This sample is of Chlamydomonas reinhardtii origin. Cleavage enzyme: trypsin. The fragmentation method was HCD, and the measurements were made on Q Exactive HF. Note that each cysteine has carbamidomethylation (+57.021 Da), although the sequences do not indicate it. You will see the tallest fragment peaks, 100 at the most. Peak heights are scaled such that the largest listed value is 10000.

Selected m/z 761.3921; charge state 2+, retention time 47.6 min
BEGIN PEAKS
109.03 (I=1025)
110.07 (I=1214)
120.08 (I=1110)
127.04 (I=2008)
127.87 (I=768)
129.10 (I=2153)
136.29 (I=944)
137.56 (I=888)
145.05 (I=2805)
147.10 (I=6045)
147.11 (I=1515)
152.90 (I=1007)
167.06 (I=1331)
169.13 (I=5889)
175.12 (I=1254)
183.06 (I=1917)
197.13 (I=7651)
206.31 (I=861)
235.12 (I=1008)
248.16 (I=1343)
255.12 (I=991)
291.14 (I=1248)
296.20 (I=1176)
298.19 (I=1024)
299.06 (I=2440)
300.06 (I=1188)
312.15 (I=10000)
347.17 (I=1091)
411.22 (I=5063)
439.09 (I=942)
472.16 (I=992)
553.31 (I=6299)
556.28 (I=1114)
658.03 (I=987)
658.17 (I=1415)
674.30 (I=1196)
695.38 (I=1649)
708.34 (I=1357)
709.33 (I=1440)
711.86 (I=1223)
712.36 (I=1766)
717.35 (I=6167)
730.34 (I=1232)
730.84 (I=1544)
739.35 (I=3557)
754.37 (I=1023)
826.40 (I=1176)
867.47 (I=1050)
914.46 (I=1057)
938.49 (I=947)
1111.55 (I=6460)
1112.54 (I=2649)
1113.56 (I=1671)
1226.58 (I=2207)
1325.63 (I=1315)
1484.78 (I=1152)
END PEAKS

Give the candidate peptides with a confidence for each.
VPVDPTSMAAPHATK
Certainty: very strong

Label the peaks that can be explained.
Imm-H 110.07
y(1)-H2O 129.10
y(1) 147.11
a(2) 169.13
b(2) 197.13
y(2) 248.16
b(3) 296.20
int. PVD 312.15
b(4) 411.22
y(5) 553.31
y(11)++ 556.28
y(7) 695.38
y(14)++ 711.86
y(14)++ isotope 712.36
y(11) 1111.55
y(12) 1226.58
y(13) 1325.63